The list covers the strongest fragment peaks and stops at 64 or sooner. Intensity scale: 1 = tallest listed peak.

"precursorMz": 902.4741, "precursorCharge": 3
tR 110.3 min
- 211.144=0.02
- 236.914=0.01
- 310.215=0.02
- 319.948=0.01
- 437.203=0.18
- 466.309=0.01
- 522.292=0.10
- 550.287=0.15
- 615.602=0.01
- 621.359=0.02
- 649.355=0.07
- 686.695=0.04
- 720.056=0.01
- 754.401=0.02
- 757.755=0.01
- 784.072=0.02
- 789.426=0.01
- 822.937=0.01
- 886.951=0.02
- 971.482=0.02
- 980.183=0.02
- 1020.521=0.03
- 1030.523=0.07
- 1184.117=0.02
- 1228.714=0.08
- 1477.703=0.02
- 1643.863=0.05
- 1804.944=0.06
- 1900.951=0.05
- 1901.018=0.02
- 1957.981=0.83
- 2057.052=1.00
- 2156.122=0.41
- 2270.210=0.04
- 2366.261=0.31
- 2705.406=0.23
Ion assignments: 1228.714 -> y(11) | 1643.863 -> y(14) +HYD | 886.951 -> y(15)^2+ +E | 1900.951 -> y(16) +Q | 1957.981 -> y(17) +G | 2057.052 -> y(18) +V | 2156.122 -> y(19) +V | 2366.261 -> y(21) +PL | 789.426 -> y(21)^3+ | 437.203 -> b(4) | 550.287 -> b(5) +L | 649.355 -> b(6) +V | 1477.703 -> b(13) | 1020.521 -> y(18)-NH3^2+ | 522.292 -> a(5) | 621.359 -> a(6) | 2705.406 -> precursor | 211.144 -> PL internal | 310.215 -> PLV internal
What it could be:
1. [Gln->pyro-Glu]-QLDPLVVGQEHYDTARGVQSILQR [good, 90%]
Modified residues: cyclisation to pyroglutamate on the N-terminus; Chemical formula: C118H189N35O38; Calculated mass: 2704.3933 Da; Error: +2.7 ppm; Bonds covered: 9 of 23; Neutral mass: 2704.400 Da; Stretches of unproven order: Q1-D3, H11-D13, T14-R24

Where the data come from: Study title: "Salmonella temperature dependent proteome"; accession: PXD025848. Origin (species): Salmonella enterica subsp. enterica serovar Typhimurium str. 14028S. Conditions of this sample: strain: 14028s (NCTC 12023); genotype: wild type; material: whole cell lysate; treatment: growth temperature 20 °C; medium: LB medium. Enzyme: trypsin. The measurements were made on Q Exactive.